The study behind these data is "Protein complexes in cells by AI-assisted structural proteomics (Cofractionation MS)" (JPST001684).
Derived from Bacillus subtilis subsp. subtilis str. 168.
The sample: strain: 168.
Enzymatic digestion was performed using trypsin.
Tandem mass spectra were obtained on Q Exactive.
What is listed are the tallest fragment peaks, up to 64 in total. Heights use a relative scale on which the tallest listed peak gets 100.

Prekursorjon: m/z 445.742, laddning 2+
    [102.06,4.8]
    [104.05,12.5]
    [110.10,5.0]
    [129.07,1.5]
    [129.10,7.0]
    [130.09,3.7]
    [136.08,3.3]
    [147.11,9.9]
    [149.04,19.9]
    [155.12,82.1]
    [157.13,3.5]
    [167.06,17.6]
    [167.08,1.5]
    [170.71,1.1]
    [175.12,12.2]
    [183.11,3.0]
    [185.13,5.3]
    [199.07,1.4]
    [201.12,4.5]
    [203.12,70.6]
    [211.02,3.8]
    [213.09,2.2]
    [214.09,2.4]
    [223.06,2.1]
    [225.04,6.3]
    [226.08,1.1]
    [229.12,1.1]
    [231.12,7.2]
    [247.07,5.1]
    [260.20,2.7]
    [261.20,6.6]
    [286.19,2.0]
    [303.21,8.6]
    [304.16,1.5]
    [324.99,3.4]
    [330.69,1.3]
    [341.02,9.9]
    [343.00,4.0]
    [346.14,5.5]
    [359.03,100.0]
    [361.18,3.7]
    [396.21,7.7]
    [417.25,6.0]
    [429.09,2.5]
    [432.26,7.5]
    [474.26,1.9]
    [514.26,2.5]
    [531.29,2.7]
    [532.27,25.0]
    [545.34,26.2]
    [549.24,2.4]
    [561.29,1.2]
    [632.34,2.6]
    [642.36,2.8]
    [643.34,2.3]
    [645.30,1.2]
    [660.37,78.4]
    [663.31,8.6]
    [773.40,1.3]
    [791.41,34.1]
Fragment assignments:
147.11,y1 +K
303.21,y2 +R
432.26,y3 +E
545.34,y4 +I
660.37,y5 +D
330.69,y5^2
791.41,y6 +M
396.21,y6^2
231.12,b2 +VM
346.14,b3 +D
129.10,y1-H2O
130.09,y1-NH3
286.19,y2-NH3
642.36,y5-H2O
643.34,y5-NH3
773.40,y6-H2O
203.12,a2
201.12,internal DI-CO
229.12,internal DI
247.07,internal MD
514.26,internal DIER
102.06,imm(E)
104.05,imm(M)
Leading candidate: VMDIERK (prob. 99%)
Modified residues: none; Chemical formula: C37H67N11O12S; Monoisotopic mass: 889.4691 Da; Bonds covered: 6 of 6; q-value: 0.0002; Protein match: tRNA hydroxylation protein P2 (trhP2, O32035); Location: 187-193; Taxon: Bacillus subtilis; Stretches of unproven order: none